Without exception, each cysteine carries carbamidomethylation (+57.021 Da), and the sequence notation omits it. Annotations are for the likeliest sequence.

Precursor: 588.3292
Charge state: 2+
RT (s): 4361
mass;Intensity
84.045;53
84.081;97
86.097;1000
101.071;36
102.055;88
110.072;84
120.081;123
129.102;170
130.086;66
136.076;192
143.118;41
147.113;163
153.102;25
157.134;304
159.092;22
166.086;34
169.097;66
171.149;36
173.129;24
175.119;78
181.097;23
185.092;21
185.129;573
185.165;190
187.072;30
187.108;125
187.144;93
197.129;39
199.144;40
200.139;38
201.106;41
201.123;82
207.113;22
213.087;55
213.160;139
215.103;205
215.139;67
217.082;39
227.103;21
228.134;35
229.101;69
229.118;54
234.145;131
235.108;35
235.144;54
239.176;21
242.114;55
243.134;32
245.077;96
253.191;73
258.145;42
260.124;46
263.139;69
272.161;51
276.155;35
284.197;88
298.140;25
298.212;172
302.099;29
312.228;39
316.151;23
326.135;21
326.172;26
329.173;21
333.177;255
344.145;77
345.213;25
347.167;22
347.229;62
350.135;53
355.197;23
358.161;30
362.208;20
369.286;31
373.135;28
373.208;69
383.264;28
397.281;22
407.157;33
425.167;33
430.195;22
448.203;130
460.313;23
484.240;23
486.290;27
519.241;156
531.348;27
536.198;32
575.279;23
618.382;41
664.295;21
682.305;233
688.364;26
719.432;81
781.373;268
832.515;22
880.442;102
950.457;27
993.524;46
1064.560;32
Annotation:
* 147.113 = y1 +K
* 234.145 = y2 +S
* 347.229 = y3 +I
* 460.313 = y4 +L
* 531.348 = y5 +A
* 618.382 = y6 +S
* 719.432 = y7 +T
* 832.515 = y8 +L
* 215.103 = b2 +VD
* 344.145 = b3 +E
* 129.102 = y1-H2O
* 130.086 = y1-NH3
* 326.135 = b3-H2O
* 187.108 = a2
* 316.151 = a3
* 242.114 = internal TSA-H2O
* 260.124 = internal TSA
* 272.161 = internal SAL
* 298.212 = internal ALI
* 358.161 = internal DEL
* 373.208 = internal LTSA
* 84.045 = immonium E-H2O
* 84.081 = immonium K-NH3
* 86.097 = immonium L/I
* 102.055 = immonium E
ID: VDELTSALISK 0.99
Monoisotopic mass: 1174.6445 Da; Mass error: -0.6 ppm; Matched intensity: 36%; Cleavages seen: 9 of 10; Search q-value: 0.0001; Taxon: Staphylococcus aureus; Neutral mass: 1174.644 Da

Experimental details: Sample from Staphylococcus aureus. Sample conditions: strain: SA191REV (sequence type 239); material: cells; medium: LB. Proteolysis was carried out with trypsin. Recorded on Q Exactive HF.